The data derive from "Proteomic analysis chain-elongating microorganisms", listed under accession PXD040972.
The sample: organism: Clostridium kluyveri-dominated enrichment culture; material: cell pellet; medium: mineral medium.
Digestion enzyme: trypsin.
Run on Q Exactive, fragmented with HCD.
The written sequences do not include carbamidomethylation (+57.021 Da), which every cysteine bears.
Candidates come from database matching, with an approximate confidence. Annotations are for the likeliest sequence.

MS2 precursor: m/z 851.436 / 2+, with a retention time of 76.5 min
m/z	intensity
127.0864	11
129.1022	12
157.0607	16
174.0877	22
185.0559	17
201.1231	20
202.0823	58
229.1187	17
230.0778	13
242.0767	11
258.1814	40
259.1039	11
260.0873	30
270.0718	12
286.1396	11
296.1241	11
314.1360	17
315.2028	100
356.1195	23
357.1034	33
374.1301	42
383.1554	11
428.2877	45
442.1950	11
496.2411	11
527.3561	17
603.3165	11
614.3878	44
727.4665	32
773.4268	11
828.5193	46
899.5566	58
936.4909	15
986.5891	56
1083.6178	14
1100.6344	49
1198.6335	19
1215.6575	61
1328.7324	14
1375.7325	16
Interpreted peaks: none
Best candidate: no reliable match
Observed mass: 1700.857 Da